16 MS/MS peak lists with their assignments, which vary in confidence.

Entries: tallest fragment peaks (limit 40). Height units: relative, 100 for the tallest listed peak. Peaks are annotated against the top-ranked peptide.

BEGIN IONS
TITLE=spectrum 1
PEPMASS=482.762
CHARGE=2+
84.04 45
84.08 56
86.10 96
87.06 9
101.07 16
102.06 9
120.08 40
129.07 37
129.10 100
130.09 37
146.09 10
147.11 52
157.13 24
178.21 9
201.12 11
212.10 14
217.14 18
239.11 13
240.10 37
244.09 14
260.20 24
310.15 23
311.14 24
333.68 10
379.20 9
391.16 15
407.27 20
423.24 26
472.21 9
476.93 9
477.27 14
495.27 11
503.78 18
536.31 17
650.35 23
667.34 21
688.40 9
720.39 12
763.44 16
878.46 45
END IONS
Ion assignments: {"147.11": "y1", "260.20": "y2", "407.27": "y3", "536.31": "y4", "650.35": "y5", "129.10": "y1-18", "130.09": "y1-17", "391.16": "NEF internal", "84.04": "E-18 immonium", "84.08": "K-17 immonium", "86.10": "L/I immonium", "87.06": "N immonium", "102.06": "E immonium", "120.08": "F immonium"}
First choice: KN[Deamidated]ANEFLK
Confidence: 0.70
Alternatives: KNANEFLK picked at isotope +1 [0.15]; KNAN[Deamidated]EFLK [0.05]

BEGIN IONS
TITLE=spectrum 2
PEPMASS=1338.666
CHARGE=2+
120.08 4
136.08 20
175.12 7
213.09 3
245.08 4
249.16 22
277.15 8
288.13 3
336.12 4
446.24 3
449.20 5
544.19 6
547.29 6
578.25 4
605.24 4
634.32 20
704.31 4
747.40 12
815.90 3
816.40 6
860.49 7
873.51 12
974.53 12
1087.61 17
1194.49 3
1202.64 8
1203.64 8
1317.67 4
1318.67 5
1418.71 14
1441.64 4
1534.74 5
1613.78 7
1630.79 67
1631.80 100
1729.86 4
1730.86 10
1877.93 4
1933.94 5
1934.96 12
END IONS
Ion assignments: no ion series assigned
First choice: none found

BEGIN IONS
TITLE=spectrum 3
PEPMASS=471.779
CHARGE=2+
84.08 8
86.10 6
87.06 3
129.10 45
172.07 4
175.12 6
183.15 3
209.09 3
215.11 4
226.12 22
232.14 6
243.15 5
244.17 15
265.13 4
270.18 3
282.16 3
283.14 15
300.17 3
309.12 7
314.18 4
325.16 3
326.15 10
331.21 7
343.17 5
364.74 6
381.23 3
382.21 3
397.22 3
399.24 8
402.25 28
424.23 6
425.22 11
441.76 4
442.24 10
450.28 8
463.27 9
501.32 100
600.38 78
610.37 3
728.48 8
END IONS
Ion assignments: {"175.12": "y1", "232.14": "y2", "331.21": "y3", "402.25": "y4", "501.32": "y5", "600.38": "y6", "728.48": "y7", "364.74": "y7^2", "215.11": "y2-17", "314.18": "y3-17", "270.18": "VVA internal", "84.08": "K-17 immonium"}
First choice: [Acetyl]-GN[Deamidated]KVVAVGR
Confidence: 0.60
Alternatives: [Acetyl]-GNKVVAVGR picked at isotope +1 [0.30]

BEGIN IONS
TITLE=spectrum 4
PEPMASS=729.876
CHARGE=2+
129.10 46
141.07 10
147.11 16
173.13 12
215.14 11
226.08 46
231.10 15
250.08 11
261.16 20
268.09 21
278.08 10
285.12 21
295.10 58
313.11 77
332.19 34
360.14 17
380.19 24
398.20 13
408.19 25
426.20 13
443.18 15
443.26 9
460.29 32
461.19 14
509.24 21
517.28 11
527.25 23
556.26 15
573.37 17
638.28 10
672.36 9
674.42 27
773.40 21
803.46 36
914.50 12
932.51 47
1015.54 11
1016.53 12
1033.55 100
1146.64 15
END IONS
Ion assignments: no ion series assigned
First choice: none found

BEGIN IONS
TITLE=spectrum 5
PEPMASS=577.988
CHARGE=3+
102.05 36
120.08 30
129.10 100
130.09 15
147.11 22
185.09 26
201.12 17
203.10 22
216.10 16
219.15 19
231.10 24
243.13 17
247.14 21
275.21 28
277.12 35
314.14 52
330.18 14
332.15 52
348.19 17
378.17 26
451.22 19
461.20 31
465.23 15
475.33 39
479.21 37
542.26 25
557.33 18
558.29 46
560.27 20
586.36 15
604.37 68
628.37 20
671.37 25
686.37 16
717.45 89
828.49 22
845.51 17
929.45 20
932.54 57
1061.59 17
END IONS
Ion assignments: {"147.11": "y1", "275.21": "y2", "475.33": "y4", "604.37": "y5", "717.45": "y6", "845.51": "y7", "932.54": "y8", "1061.59": "y9", "129.10": "y1-18", "130.09": "y1-17", "586.36": "y5-18", "828.49": "y7-17", "102.05": "E immonium"}
First choice: [Acetyl]-ASKVELESQLESLKK picked at isotope +1
Confidence: 0.99
Theoretical neutral mass: 1729.9462 Da

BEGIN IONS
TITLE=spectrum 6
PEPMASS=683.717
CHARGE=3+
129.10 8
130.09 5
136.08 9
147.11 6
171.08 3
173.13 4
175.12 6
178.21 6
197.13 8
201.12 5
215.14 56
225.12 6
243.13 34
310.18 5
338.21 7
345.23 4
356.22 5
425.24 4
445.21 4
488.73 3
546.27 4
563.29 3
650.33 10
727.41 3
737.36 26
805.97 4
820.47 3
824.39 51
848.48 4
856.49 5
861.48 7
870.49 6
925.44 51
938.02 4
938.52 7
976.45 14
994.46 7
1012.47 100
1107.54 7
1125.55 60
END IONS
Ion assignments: no ion series assigned
First choice: no confident match

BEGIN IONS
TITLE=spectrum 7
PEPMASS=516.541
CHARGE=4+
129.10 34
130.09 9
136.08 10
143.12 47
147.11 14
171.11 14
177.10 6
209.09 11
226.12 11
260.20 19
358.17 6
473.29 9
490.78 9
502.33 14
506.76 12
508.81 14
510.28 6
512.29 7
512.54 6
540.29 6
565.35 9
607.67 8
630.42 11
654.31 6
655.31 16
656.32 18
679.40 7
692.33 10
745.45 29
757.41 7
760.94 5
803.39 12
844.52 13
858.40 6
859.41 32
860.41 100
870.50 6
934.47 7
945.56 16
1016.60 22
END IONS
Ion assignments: no ion series assigned
First choice: unassigned

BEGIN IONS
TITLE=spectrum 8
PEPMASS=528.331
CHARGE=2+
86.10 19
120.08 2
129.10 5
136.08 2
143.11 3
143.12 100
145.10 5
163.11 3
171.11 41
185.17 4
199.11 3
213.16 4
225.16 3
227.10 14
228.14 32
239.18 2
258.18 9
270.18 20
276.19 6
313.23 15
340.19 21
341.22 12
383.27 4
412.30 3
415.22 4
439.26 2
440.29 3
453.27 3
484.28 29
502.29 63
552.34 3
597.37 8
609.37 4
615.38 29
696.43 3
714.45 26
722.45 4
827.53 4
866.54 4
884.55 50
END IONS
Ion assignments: no ion series assigned
First choice: not identified

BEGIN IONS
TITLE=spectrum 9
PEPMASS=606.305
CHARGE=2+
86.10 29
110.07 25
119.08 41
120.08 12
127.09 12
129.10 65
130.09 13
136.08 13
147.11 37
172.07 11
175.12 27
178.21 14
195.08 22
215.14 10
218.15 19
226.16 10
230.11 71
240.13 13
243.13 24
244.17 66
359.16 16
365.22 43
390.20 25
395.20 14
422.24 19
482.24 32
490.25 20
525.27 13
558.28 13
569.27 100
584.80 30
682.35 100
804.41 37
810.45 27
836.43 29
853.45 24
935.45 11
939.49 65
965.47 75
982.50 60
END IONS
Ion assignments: {"175.12": "y1", "395.20": "y3", "482.24": "y4", "569.27": "y5", "682.35": "y6", "810.45": "y7", "939.49": "y8", "525.27": "y9-18^2", "86.10": "L/I immonium", "136.08": "Y immonium"}
First choice: [Acetyl]-TQEKLSSGYR picked at isotope +1
Confidence: 0.85
Alternatives: [Acetyl]-TQ[Deamidated]EKLSSGYR [0.05]
Theoretical neutral mass: 1209.5990 Da

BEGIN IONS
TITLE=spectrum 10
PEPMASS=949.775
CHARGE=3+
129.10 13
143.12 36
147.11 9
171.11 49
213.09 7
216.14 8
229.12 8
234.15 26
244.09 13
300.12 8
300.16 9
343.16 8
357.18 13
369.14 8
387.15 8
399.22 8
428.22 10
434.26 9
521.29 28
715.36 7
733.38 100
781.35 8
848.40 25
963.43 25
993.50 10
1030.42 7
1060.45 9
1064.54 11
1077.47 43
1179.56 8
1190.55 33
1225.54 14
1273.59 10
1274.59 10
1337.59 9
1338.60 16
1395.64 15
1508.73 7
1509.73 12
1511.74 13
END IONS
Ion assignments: {"147.11": "y1", "234.15": "y2", "434.26": "y4", "521.29": "y5", "733.38": "y7", "848.40": "y8", "963.43": "y9", "1077.47": "y10", "1190.55": "y11", "1337.59": "y12", "171.11": "b2", "399.22": "b4", "993.50": "b9", "1064.54": "b10", "1179.56": "b11", "1395.64": "b13", "1508.73": "b14", "129.10": "y1-18", "216.14": "y2-18", "715.36": "y7-18", "1060.45": "y10-17", "1273.59": "y12-64", "143.12": "a2", "213.09": "DP internal", "229.12": "LD internal", "244.09": "DQ internal", "300.12": "PDS internal", "300.16": "ALD internal", "343.16": "DQV internal", "357.18": "LDQ internal", "387.15": "PDSS internal", "428.22": "ALDQ internal", "1274.59": "y12-64 iso1", "1338.60": "y12 iso1", "1509.73": "b14 iso1"}
First choice: VALDQVTEHAN[Deamidated]SELM[Oxidation]LNDDPDSSISK picked at isotope +2
Confidence: 0.98
Theoretical neutral mass: 2844.2971 Da

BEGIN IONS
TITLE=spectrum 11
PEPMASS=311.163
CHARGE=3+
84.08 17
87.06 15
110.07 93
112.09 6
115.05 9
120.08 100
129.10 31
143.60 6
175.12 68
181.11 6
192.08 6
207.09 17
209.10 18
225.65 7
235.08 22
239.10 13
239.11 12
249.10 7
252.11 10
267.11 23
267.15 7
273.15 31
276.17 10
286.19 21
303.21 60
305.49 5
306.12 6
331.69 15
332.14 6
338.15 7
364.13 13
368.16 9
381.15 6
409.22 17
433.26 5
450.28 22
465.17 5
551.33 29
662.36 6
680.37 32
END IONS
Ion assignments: {"175.12": "y1", "303.21": "y2", "450.28": "y3", "225.65": "y3^2", "551.33": "y4", "276.17": "y4^2", "680.37": "y5", "409.22": "y6^2", "273.15": "y6^3", "286.19": "y2-17", "143.60": "y2-17^2", "433.26": "y3-17", "662.36": "y5-18", "331.69": "y5-18^2", "239.11": "HE-28 internal", "249.10": "HE-18 internal", "267.11": "HE internal", "368.16": "HET internal", "84.08": "K-17 immonium", "110.07": "H immonium", "112.09": "R-17 immonium", "120.08": "F immonium"}
First choice: [Acetyl]-AHETFKR picked at isotope +1
Confidence: 0.90
Theoretical neutral mass: 929.4719 Da

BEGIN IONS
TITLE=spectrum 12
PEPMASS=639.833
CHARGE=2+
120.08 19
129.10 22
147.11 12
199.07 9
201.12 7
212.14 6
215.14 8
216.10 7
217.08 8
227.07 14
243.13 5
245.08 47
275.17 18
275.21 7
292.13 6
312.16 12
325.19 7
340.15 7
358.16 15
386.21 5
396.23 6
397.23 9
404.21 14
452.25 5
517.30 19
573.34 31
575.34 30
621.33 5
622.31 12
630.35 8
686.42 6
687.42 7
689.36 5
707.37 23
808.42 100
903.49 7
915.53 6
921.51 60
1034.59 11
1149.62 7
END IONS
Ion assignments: no ion series assigned
First choice: unidentified

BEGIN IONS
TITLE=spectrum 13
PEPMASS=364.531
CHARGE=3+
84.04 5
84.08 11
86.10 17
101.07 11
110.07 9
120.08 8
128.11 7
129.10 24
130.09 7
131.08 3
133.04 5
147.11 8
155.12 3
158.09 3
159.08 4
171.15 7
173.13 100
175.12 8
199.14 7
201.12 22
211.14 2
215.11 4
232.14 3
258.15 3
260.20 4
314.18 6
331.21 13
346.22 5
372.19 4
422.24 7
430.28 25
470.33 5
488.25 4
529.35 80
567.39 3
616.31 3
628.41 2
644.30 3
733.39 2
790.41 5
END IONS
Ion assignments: {"147.11": "y1", "201.12": "b2", "258.15": "b3", "733.39": "b7", "129.10": "y1-18", "130.09": "y1-17", "173.13": "a2", "84.08": "K-17 immonium", "86.10": "L/I immonium", "120.08": "F immonium"}
First choice: SIGNIFTN[Deamidated]PK
Confidence: 0.80
Alternatives: SIGN[Deamidated]IFTNPK [0.15]

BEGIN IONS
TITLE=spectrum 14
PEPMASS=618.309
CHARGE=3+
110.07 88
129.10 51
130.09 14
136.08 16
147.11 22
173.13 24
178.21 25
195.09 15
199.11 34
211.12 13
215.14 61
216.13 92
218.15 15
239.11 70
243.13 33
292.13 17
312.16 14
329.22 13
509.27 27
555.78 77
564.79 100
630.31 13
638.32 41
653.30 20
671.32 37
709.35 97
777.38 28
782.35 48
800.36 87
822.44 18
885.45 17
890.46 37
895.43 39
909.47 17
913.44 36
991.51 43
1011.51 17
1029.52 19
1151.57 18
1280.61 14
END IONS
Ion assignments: no ion series assigned
First choice: not identified

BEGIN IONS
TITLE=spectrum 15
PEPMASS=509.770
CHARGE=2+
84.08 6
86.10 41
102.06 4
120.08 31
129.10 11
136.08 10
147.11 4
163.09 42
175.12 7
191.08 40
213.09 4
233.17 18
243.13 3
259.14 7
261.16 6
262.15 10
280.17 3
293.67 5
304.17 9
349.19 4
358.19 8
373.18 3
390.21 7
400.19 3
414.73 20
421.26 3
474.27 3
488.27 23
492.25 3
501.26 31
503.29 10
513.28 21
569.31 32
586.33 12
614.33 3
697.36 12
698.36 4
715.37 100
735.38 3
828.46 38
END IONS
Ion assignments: no ion series assigned
First choice: unknown

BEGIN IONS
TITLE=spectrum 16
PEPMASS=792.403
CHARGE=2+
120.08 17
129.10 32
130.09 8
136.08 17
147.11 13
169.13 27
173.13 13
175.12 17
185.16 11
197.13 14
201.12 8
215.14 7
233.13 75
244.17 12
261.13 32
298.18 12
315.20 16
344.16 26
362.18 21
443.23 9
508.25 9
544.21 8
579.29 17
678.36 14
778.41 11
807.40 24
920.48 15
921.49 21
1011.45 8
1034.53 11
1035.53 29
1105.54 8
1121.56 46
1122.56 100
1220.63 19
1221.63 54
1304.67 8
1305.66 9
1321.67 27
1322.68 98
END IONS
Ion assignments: {"175.12": "y1", "508.25": "y4", "579.29": "y5", "678.36": "y6", "807.40": "y7", "920.48": "y8", "1034.53": "y9", "1121.56": "y10", "1220.63": "y11", "1321.67": "y12", "261.13": "b2", "362.18": "b3", "1221.63": "b11", "197.13": "b2-64", "298.18": "b3-64", "344.16": "b3-18", "443.23": "b4-18", "233.13": "a2", "173.13": "TV-28 internal", "201.12": "TV internal", "215.14": "IT internal", "120.08": "F immonium", "921.49": "y8 iso1", "1035.53": "y9 iso1", "1122.56": "y10 iso1", "1322.68": "y12 iso1"}
First choice: M[Oxidation]ITVSNLEVAFGER picked at isotope +2
Confidence: 0.99
Theoretical neutral mass: 1580.7868 Da

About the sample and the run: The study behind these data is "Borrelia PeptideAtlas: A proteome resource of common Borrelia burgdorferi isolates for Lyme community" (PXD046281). The material is from Borreliella burgdorferi. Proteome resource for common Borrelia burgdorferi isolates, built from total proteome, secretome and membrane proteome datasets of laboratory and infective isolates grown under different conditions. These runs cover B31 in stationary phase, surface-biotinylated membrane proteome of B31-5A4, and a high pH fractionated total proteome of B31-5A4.